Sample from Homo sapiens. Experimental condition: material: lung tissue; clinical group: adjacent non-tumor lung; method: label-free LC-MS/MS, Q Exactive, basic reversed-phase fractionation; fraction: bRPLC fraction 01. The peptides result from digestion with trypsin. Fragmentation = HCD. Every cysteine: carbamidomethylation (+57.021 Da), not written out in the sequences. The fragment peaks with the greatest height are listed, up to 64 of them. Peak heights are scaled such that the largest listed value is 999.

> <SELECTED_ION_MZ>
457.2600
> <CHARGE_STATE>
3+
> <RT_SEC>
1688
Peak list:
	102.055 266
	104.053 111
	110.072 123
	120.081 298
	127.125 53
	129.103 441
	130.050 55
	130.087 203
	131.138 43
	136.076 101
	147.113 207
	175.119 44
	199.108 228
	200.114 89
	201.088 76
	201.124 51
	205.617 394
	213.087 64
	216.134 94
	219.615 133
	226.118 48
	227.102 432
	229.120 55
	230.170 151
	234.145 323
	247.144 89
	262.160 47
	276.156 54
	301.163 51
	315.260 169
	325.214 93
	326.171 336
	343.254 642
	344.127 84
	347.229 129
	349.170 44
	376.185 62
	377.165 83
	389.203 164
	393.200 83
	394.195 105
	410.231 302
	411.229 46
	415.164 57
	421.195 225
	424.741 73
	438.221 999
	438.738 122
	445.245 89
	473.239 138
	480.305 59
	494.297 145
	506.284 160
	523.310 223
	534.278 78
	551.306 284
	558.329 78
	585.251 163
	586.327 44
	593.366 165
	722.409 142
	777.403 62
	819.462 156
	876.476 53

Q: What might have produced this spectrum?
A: (carb)-RTHLPEVFLSK, 0.99

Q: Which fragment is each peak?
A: 147.113 -> y_1; 234.145 -> y_2; 347.229 -> y_3; 494.297 -> y_4; 593.366 -> y_5; 722.409 -> y_6; 819.462 -> y_7; 410.231 -> y_7^2; 200.114 -> b_1; 301.163 -> b_2; 438.221 -> b_3; 219.615 -> b_3^2; 551.306 -> b_4; 276.156 -> b_4^2; 777.403 -> b_6; 389.203 -> b_6^2; 876.476 -> b_7; 438.738 -> b_7^2; 129.103 -> y_1-H2O; 130.087 -> y_1-NH3; 216.134 -> y_2-H2O; 421.195 -> b_3-NH3; 534.278 -> b_4-NH3; 523.310 -> a_4; 199.108 -> int(PE-CO); 201.124 -> int(LS); 227.102 -> int(PE); 229.120 -> int(EV); 247.144 -> int(VF); 326.171 -> int(PEV); 376.185 -> int(EVF); 473.239 -> int(PEVF); 586.327 -> int(PEVFL); 102.055 -> imm. E; 110.072 -> imm. H; 120.081 -> imm. F

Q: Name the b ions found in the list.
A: b1, b2, b3, b4, b6 and b7.

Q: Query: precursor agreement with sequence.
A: Calculated m/z: 457.2577; error: +4.9 ppm.